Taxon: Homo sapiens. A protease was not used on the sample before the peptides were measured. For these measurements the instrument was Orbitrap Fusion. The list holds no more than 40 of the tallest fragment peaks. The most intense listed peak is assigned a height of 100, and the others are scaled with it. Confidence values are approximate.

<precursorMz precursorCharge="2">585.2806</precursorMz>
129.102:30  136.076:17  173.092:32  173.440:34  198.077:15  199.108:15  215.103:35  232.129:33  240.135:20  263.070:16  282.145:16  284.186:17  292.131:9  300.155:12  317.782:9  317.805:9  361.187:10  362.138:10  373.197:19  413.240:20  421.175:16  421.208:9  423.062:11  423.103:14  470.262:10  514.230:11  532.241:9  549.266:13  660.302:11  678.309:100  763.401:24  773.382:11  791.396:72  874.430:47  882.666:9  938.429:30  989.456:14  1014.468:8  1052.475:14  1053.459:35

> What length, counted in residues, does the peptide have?
It has 9 residues.

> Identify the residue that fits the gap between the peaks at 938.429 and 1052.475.
The peaks are 114.046 apart, matching asparagine (N) with residue mass 114.043.

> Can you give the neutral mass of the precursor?
1168.547 Da, calculated as (m/z − 1.00728) × 2.

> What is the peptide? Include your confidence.
KEYQELM(ox)NV
Confidence: very high, 99%

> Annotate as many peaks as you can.
136.076 [immonium Y], 215.103 [y2-NH3], 232.129 [y2], 240.135 [b2-H2O], 292.131 [internal YQ], 362.138 [y3-NH3], 421.175 [internal EYQ], 421.208 [b3], 532.241 [b4-NH3], 549.266 [b4], 660.302 [b5-H2O], 678.309 [b5], 763.401 [a6], 773.382 [b6-H2O], 791.396 [b6], 874.430 [b7-CH4SO], 938.429 [b7], 1052.475 [b8]

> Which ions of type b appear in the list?
b3, b4, b5, b6, b7 and b8.

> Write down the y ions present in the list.
y2.

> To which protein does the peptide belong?
Keratin, type II cytoskeletal 6A (KRT6A, P02538), residues 446 to 454 (other genes whose proteins hold it: 2).